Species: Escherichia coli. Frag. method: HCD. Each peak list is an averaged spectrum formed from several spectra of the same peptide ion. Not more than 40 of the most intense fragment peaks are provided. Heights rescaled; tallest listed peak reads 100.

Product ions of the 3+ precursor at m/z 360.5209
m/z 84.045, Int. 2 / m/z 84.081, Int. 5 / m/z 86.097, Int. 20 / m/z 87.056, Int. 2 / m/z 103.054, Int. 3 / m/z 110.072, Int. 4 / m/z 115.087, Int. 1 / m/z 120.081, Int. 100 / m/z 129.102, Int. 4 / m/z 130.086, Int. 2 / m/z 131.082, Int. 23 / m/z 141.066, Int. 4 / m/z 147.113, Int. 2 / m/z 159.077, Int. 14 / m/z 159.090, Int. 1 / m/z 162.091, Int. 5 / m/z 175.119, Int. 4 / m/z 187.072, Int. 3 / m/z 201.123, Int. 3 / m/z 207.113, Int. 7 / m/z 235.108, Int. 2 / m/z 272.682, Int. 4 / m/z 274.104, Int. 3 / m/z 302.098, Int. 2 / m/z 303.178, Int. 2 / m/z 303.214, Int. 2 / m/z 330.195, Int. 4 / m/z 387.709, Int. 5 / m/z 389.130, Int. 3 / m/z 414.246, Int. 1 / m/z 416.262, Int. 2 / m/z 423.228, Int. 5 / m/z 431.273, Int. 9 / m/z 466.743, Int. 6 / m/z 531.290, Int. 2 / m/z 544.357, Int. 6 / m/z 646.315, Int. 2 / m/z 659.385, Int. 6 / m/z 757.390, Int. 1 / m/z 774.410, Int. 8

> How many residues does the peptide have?
9 residues long.

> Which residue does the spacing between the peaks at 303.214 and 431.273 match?
The observed gap, 128.059, agrees with the residue mass of glutamine (Q), 128.059.

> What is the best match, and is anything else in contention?
FSADDIQRK
Confidence: high, 99%
Other contenders: nothing close

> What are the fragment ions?
147.113 y1 | 303.214 y2 | 431.273 y3 | 544.357 y4 | 272.682 y4²⁺ | 659.385 y5 | 330.195 y5²⁺ | 774.410 y6 | 387.709 y6²⁺ | 423.228 y7²⁺ | 466.743 y8²⁺ | 235.108 b2 | 129.102 y1-H2O | 130.086 y1-NH3 | 414.246 y3-NH3 | 757.390 y6-NH3 | 207.113 a2 | 131.082 int SA-CO | 141.066 int SA-H2O | 159.077 int SA | 187.072 int AD | 274.104 int SAD | 302.098 int ADD | 389.130 int SADD | 84.045 imm Q-NH3 | 84.081 imm K-NH3 | 86.097 imm L/I | 120.081 imm F

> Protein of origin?
PTS system galactitol-specific EIIC component (gatC, P69831), residues 209 to 217.

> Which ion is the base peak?
The m/z 120.081 peak is imm F, meaning the immonium ion of phenylalanine.

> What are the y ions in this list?
y1, y2, y3, y4, y5, y6, y7 and y8.

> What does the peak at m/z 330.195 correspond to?
The peak at m/z 330.195 is y5²⁺: the last 5 residues (DIQRK), charge 2+.